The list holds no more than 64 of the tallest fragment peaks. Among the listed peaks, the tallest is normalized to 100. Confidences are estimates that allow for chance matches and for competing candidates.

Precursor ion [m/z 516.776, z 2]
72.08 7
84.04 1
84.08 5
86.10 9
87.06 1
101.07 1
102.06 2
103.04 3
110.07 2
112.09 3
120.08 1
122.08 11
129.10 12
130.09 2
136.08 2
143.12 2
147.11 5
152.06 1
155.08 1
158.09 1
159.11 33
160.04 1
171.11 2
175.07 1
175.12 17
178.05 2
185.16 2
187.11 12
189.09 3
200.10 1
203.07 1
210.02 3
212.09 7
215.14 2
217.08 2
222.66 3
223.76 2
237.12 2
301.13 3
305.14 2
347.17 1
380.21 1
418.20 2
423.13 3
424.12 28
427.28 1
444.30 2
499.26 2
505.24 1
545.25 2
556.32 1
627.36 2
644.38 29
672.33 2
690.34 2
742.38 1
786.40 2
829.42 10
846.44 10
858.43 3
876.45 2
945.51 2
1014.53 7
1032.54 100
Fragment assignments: 72.08 imm. V, 84.04 imm. E-H2O, 86.10 imm. L/I, 102.06 imm. E, 112.09 imm. R-NH3, 158.09 y1-NH3, 159.11 a2, 175.12 y1, 187.11 b2, 380.21 y6^2+, 427.28 y3-NH3, 444.30 y3, 556.32 y4-NH3, 627.36 y5-NH3, 644.38 y5, 742.38 y6-NH3, 829.42 y7-NH3, 846.44 y7, 858.43 b8, 945.51 y8, 1032.54 p
Shortlist:
- SVSDAELRR | 99%
PTMs: none | Theoretical neutral mass: 1031.5360 Da | Explained intensity: 63% | Protein: Cell division control protein 48 (CDC48, P25694) | Residues: 768-776 | Order not fixed by the main ion series: A5-E6, L7-R8

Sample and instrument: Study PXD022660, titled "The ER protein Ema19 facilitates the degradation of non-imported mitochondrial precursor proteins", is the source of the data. Species in the dataset: Chlamydomonas reinhardtii and Saccharomyces cerevisiae. Sample conditions: material: cell lysate; medium: full medium with 2% glucose; extract: GFP-Trap co-immunoprecipitation, on-bead tryptic digest. Proteins were digested with trypsin. Measurements were performed with Q Exactive HF as the instrument. Note that fragments of known charge are reported as if singly charged.